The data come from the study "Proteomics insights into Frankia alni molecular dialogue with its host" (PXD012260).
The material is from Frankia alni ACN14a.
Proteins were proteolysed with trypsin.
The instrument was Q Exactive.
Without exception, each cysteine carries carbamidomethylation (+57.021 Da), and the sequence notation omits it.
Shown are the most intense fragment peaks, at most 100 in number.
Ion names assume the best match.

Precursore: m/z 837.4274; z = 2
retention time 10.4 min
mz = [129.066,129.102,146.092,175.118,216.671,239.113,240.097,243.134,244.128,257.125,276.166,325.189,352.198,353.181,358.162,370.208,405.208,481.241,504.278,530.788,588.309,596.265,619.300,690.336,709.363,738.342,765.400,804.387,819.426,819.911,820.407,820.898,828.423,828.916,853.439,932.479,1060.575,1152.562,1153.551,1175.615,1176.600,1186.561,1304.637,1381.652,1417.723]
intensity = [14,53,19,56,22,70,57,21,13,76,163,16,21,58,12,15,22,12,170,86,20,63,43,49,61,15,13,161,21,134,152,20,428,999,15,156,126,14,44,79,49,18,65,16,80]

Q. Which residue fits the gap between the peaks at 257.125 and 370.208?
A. A residue mass of 113.084, that of leucine or isoleucine (L/I), matches the observed gap of 113.083.

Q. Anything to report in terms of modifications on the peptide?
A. Negative.

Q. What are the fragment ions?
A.
| m/z | ion |
|---|---|
| 175.118 | y1 |
| 276.166 | y2 |
| 405.208 | y3 |
| 504.278 | y4 |
| 619.300 | y5 |
| 690.336 | y6 |
| 804.387 | y7 |
| 932.479 | y8 |
| 1060.575 | y9 |
| 530.788 | y9++ |
| 1175.615 | y10 |
| 588.309 | y10++ |
| 1304.637 | y11 |
| 1417.723 | y12 |
| 709.363 | y12++ |
| 257.125 | b2 |
| 370.208 | b3 |
| 239.113 | b2-H2O |
| 240.097 | b2-NH3 |
| 352.198 | b3-H2O |
| 353.181 | b3-NH3 |
| 481.241 | b4-H2O |
| 596.265 | b5-H2O |
| 853.439 | b7-NH3 |
| 1152.562 | b10-H2O |
| 1153.551 | b10-NH3 |
| 1381.652 | b12-NH3 |
| 828.423 | precursor-H2O++ |
| 828.916 | precursor-NH3++ |
| 243.134 | int(LE) |
| 244.128 | int(DK) |
| 358.162 | int(LED) |

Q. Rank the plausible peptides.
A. QQLEDKKNADVETR
How sure: 0.99
Competing matches: none close

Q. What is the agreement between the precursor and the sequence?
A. The deviation from the calculated m/z of 837.4263 is +1.3 ppm.

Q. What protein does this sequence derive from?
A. DNA-directed RNA polymerase subunit beta' (rpoC, Q0RRS9), residues 160 to 173.

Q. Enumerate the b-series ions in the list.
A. b2 and b3.

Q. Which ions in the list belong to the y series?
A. y1, y2, y3, y4, y5, y6, y7, y8, y9, y10, y11 and y12.